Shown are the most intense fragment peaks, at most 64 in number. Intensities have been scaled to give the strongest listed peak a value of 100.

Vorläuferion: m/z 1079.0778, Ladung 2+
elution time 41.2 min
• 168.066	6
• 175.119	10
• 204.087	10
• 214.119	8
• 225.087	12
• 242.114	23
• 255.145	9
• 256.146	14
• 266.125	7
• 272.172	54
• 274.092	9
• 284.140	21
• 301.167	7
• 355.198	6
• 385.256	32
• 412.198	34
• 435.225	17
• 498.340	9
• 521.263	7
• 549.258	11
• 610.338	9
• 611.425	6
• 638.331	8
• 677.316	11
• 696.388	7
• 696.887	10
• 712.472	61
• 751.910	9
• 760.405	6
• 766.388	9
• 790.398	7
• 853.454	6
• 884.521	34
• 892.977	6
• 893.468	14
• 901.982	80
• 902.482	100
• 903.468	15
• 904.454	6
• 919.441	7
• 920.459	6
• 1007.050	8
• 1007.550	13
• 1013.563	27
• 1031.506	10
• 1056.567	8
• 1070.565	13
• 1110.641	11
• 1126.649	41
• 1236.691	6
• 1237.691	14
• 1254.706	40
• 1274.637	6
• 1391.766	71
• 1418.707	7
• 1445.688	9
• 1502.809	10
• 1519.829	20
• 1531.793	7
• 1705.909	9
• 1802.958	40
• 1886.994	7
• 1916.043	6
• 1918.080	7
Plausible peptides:
1) (cam)-SPLPWQHQLEGDTLIIPR (confidence 65%)
Neutral mass: 2156.141 Da
Assigned peaks: 175.119 y1, 214.119 a2, 242.114 b2, 255.145 y2-NH3, 256.146 internal PW-CO, 266.125 internal QH, 272.172 y2, 284.140 internal PW, 355.198 b3, 385.256 y3, 412.198 internal PWQ, 498.340 y4, 549.258 internal PWQH, 610.338 a5, 611.425 y5, 638.331 b5, 677.316 internal PWQHQ, 696.388 y12++, 696.887 y12++ 13C, 712.472 y6, 766.388 b6, 790.398 internal PWQHQL, 853.454 y14++, 884.521 y8, 892.977 y15-H2O++, 893.468 y15-NH3++, 901.982 y15++, 902.482 y15++ 13C, 1007.050 y17++, 1007.550 y17++ 13C, 1013.563 y9, 1031.506 b8, 1070.565 prec-NH3++, 1126.649 y10, 1236.691 y11-H2O, 1254.706 y11, 1391.766 y12, 1445.688 b12, 1502.809 y13-NH3, 1519.829 y13, 1705.909 y14, 1802.958 y15, 1916.043 y16

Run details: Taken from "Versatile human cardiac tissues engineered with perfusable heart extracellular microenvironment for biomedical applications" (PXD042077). The sample was sourced from Sus scrofa domesticus. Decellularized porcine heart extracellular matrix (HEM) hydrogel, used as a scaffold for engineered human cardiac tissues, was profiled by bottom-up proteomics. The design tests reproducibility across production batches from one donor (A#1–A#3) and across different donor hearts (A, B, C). Recorded for this sample: material: decellularized heart extracellular matrix hydrogel. The peptides come from proteins digested with trypsin. The measurements used Q Exactive HF as the mass spectrometer and HCD for fragmentation.